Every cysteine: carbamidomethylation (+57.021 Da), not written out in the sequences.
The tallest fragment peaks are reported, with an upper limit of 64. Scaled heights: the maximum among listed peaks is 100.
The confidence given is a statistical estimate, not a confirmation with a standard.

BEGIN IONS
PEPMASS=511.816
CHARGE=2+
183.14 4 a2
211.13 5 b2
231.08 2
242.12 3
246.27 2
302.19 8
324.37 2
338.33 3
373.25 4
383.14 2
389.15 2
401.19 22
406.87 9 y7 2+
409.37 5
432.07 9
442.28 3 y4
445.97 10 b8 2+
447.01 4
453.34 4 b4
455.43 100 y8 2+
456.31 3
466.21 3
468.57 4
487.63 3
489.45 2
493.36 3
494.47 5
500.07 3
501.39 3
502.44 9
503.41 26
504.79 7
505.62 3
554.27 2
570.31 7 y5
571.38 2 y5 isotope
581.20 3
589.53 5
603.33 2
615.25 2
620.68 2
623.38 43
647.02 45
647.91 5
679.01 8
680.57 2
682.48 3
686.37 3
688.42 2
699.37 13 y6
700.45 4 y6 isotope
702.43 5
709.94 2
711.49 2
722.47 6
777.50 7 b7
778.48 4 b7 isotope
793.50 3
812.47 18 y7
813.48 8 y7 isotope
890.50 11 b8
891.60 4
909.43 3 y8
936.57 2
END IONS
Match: LPIEKPVIN
Match confidence: firm
Molecular formula: C48H83N11O13 | Theoretical neutral mass: 1021.6172 Da | Matched intensity: 42% | Bond coverage: 7 of 8 | Source protein: Mitochondrial pyruvate carrier (A0A8W8JL13) | Residues: 102-110 | Observed mass: 1021.617 Da | Order taken from the database: P6-V7

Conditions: In terms of species, the sample is from Magallana gigas. The sample: material: gill mitochondria; extract: phosphoprotein-enriched mitochondrial proteins. The protease here was trypsin. MS2 resolution: low (0.5 m/z tolerance).